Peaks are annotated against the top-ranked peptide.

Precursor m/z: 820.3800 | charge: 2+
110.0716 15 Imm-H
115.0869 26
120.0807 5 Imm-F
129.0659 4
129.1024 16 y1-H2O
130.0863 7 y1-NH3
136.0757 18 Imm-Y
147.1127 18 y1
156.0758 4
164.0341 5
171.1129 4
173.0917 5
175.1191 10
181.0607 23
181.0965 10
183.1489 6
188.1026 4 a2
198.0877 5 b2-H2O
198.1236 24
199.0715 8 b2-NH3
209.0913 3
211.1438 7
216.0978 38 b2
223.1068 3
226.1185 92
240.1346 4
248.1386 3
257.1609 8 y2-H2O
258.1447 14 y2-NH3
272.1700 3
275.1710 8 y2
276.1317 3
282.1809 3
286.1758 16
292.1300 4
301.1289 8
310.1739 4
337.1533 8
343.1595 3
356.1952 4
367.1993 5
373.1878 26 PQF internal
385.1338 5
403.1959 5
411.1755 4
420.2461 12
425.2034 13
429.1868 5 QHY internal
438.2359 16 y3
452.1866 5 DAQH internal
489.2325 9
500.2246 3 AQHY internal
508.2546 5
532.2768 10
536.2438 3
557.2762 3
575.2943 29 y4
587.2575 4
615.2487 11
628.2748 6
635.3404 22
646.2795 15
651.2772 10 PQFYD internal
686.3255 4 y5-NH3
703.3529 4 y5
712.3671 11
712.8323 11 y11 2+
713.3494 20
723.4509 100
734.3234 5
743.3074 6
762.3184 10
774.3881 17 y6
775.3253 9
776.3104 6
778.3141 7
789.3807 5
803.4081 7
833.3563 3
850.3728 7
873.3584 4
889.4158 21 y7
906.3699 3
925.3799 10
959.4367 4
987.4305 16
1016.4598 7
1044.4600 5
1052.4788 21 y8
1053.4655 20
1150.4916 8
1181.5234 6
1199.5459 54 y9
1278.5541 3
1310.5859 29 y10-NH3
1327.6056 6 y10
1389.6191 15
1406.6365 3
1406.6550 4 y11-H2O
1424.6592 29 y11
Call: SQPQFYDAQHYQK
Confidence: 0.99
Modified residues: none
Monoisotopic mass: 1638.7427 Da
Error: +1.7 ppm
Explained intensity: 39%
Cleavages seen: 11 of 12
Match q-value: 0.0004

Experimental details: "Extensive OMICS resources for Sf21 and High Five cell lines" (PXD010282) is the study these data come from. Species listed for the study: Spodoptera frugiperda and Trichoplusia ni. Experimental condition: strain: Sf21; material: cells; extract: tryptic peptides, high pH reversed-phase prefractionated; method: MaxQuant Andromeda peak list, HCD FTMS. Proteins were proteolysed with trypsin. Fragment m/z values are singly charged equivalents where a charge could be assigned, and as recorded otherwise.